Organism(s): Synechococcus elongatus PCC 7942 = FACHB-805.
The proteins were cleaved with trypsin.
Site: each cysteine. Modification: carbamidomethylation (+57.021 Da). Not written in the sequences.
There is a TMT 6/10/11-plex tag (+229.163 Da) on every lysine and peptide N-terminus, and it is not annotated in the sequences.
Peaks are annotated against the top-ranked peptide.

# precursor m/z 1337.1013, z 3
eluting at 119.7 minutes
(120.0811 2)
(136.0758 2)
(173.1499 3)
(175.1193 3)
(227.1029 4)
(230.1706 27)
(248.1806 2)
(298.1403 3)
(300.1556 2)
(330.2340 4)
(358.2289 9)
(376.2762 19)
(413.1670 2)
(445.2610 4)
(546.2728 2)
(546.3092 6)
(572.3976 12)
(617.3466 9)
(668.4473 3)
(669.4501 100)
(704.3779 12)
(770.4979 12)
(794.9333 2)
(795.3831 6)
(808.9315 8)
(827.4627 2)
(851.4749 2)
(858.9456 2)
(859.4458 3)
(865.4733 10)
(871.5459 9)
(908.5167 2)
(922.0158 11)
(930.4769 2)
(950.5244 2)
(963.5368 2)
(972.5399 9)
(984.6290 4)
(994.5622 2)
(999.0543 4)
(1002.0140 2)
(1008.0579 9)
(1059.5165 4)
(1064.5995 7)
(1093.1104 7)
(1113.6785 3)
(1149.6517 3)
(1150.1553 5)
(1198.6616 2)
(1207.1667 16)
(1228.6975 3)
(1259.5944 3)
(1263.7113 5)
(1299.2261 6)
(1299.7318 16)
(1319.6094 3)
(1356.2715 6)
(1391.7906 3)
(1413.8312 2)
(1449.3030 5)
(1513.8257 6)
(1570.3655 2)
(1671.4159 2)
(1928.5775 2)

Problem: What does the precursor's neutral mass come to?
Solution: Mass (neutral) 4008.282 Da, computed as (m/z − 1.00728) × 3.

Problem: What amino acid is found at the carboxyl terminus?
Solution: Lysine [K].

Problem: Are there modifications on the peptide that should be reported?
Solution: The answer is no.

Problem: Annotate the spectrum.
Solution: 227.1029 internal PE, 230.1706 tag ion, 300.1556 internal DLA, 330.2340 a1, 358.2289 b1, 376.2762 y1, 445.2610 b2, 546.3092 b3, 572.3976 y3, 617.3466 b4, 669.4501 y4, 704.3779 b5, 770.4979 y5, 808.9315 b11²⁺, 865.4733 b12²⁺, 871.5459 y6, 922.0158 b13²⁺, 930.4769 b7, 963.5368 b14-H2O²⁺, 972.5399 b14²⁺, 984.6290 y7, 999.0543 b15-H2O²⁺, 1008.0579 b15²⁺, 1059.5165 b8, 1064.5995 b16²⁺, 1093.1104 b17²⁺, 1113.6785 y8, 1149.6517 b18²⁺, 1150.1553 b18²⁺ iso1, 1198.6616 b19-NH3²⁺, 1207.1667 b19²⁺, 1228.6975 y9, 1259.5944 b10, 1263.7113 b20²⁺, 1299.2261 b21²⁺, 1299.7318 y10

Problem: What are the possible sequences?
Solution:
  QSTASPEEAEKLLTALGLDLALADELTTPPVK 99%

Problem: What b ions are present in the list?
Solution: b1, b2, b3, b4, b5, b7, b8, b10, b11, b12, b13, b14, b15, b16, b17, b18, b19, b20 and b21.

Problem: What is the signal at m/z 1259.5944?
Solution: The peak at m/z 1259.5944 belongs to b10, i.e. the first 10 residues (QSTASPEEAE), charge 1+.

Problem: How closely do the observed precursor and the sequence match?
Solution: We calculate m/z 1337.0903, so the error is +8.2 ppm.